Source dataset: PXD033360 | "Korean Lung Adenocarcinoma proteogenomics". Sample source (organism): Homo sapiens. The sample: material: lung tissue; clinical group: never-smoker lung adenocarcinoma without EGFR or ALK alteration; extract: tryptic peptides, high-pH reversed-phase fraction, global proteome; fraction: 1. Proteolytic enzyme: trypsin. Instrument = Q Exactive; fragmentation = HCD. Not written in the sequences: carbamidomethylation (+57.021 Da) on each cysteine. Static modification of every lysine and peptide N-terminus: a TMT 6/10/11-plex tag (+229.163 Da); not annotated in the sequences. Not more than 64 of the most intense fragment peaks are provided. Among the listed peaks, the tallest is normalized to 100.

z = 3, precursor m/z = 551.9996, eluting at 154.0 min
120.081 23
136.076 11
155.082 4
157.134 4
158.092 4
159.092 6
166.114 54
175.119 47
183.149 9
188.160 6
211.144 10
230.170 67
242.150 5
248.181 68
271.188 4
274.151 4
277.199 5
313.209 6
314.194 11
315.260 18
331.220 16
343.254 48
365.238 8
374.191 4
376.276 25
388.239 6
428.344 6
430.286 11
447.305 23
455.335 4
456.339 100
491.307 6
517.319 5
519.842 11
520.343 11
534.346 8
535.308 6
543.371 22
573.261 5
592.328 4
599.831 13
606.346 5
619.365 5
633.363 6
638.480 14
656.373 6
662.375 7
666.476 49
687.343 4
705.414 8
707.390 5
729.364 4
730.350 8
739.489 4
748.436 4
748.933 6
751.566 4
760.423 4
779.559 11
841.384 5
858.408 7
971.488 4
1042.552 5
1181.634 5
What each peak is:
* 175.119 = y1 +R
* 331.220 = y2 +R
* 166.114 = y2^2
* 274.151 = y4^2 +TD
* 374.191 = y6^2 +AE
* 599.831 = y10^2
* 656.373 = y11^2 +L
* 343.254 = b1 +L
* 456.339 = b2 +L
* 666.476 = b4 +PL
* 779.559 = b5 +L
* 158.092 = y1-17
* 313.209 = y2-18
* 314.194 = y2-17
* 729.364 = y6-18
* 730.350 = y6-17
* 858.408 = y7-17
* 971.488 = y8-17
* 1181.634 = y10-17
* 315.260 = a1
* 428.344 = a2
* 638.480 = a4
* 751.566 = a5
* 183.149 = int LP-28
* 211.144 = int LP
* 242.150 = int LQ
* 230.170 = cleaved tag
First choice: LLPLLQAETDRR
Posterior probability: 0.99
Alternative assignments: none close
PTMs: only the fixed ones; Chemical formula: C70[13C]4H129N20[15N]O21; Theoretical neutral mass: 1652.9776 Da; Precursor error: -0.4 ppm; Explained intensity: 60%; Bond coverage: 8 of 11; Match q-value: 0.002; Precursor neutral mass: 1652.977 Da